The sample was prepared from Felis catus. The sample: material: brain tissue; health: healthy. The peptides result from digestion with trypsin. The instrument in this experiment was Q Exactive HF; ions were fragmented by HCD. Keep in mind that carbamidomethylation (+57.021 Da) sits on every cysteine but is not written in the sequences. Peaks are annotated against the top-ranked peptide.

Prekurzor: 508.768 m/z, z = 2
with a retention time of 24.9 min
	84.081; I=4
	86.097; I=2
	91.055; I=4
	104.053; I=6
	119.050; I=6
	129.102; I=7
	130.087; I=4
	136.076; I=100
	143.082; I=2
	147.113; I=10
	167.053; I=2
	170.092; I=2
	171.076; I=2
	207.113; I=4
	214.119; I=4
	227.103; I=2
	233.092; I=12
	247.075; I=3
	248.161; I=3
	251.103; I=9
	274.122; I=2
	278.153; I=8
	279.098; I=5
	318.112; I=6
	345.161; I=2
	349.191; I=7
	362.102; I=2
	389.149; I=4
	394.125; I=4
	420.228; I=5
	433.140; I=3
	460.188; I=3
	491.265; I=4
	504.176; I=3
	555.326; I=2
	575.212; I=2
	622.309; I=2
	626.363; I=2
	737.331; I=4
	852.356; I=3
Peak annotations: 147.11 y1 +K, 248.16 y2 +T, 129.10 y1-H2O, 130.09 y1-NH3, 84.08 immonium K-NH3, 86.10 immonium L/I
Proposed peptide: QSPIDIDTK (prob. 90%)
PTMs: none; Elemental formula: C43H73N11O17; Matched intensity: 12%; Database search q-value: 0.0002; From protein: Carbonic anhydrase (CA2, A0ABI7XXQ5); Residues: 31-39; Protein's organism: Felis catus; Observed mass: 1015.521 Da
Likely co-fragmented peptide: YDDMAAAMK, 2+, precursor 508.22. Ions: 278.15 y2, 279.10 b2, 349.19 y3, 394.13 b3, 420.23 y4, 491.27 y5, 622.31 y6, 737.33 y7, 852.36 y8